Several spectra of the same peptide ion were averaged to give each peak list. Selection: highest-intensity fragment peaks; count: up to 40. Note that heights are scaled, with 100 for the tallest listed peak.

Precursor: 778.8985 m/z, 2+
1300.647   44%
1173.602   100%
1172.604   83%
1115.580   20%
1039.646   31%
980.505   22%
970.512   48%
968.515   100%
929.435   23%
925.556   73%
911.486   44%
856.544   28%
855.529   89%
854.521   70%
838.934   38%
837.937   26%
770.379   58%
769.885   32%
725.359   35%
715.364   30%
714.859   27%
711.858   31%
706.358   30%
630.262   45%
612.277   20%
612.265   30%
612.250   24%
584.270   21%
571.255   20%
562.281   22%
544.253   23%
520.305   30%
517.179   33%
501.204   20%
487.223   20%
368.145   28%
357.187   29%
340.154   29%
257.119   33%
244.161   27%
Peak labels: 968.52: y8, 1173.60: y10 13C, 1172.60: y10, 770.38: precursor-NH3++, 911.49: y7, 1300.65: y12, 257.12: b3, 769.89: precursor-H2O++, 715.36: y13++ 13C, 520.31: y4, 706.36: y13-NH3++, 368.15: b5-NH3, 244.16: y2, 714.86: y13++, 1115.58: y9, 571.26: b7-H2O
Rank 1: AGQGAGFGPFFYLPK 0.99
PTMs: none | Monoisotopic mass: 1555.7823 Da | Explained intensity: 46%

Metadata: The sample was taken from Zea mays. The spectra were recorded with CID fragmentation.